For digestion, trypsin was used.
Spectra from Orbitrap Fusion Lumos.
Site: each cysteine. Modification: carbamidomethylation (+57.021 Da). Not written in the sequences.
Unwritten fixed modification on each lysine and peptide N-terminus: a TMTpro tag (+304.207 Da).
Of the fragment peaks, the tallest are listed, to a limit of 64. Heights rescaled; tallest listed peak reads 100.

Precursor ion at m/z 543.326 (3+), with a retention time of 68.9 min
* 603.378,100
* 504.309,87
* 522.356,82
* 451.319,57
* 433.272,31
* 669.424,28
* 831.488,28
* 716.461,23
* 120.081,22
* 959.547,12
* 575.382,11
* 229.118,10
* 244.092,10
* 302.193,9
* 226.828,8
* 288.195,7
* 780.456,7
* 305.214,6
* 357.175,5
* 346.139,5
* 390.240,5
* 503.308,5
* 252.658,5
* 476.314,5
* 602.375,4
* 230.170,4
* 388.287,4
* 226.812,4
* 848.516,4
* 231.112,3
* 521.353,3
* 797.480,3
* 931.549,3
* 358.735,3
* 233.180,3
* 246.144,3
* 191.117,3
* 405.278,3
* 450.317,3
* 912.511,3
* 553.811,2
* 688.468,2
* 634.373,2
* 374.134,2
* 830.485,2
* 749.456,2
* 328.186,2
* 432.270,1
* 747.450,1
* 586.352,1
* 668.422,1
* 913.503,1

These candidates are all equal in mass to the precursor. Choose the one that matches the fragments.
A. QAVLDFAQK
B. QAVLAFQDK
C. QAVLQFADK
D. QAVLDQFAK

D, sequence QAVLDQFAK.

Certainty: confident, 99%
Assigned peaks:
b3 603.378
b2 504.309
y2 522.356
y1 451.319
b1 433.272
y3 669.424
b5 831.488
b4 716.461
immonium F 120.081
b6 959.547
a3 575.382
int LD 229.118
int DQ 244.092
y4-NH3 780.456
tag ion 305.214
int LDQ 357.175
a2 476.314
y4 797.480
a6 931.549
a1 405.278
y5 912.511
a4 688.468
int VLD 328.186
b3-NH3 586.352